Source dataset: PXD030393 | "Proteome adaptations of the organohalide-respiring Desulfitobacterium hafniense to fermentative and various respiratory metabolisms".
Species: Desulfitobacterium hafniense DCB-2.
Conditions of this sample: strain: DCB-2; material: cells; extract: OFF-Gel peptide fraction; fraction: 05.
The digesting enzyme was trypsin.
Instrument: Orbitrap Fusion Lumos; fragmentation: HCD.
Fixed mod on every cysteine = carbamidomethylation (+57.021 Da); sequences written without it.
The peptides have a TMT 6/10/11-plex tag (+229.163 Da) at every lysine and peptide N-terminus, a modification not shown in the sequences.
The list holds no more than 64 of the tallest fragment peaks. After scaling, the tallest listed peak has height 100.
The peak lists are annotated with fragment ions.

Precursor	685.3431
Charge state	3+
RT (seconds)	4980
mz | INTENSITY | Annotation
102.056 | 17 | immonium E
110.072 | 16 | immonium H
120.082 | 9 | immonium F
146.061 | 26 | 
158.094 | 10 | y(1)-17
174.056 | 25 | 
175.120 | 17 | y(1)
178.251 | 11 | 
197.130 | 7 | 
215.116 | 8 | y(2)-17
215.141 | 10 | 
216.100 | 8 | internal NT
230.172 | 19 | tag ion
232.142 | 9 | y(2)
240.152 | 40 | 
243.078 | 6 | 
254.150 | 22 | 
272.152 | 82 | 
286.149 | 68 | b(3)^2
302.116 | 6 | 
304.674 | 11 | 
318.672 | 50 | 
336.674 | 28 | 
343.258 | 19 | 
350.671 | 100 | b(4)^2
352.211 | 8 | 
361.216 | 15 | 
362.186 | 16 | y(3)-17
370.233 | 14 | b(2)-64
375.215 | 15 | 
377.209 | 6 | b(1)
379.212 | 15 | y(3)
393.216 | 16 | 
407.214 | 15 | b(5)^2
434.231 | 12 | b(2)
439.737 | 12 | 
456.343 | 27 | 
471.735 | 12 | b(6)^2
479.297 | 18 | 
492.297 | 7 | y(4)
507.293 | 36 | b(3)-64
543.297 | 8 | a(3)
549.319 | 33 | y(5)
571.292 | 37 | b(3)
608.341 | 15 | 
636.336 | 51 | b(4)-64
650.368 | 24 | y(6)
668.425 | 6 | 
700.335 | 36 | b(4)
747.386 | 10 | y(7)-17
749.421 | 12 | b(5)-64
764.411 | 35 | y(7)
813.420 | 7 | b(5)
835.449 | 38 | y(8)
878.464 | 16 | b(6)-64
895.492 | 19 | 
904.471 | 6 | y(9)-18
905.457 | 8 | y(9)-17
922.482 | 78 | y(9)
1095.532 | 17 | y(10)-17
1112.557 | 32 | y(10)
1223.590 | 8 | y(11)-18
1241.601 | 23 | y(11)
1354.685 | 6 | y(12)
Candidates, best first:
1. M(ox)GHEIEW(kyn)SANTGLFGR - 0.90
PTMs: oxidation on M1 and oxidation to kynurenine on W7
Elemental formula: C86[13C]4H137N24[15N]O28S
Matched intensity: 65%
Bonds covered: 15 of 15
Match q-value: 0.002
Observed mass: 2053.007 Da
Order taken from the database: none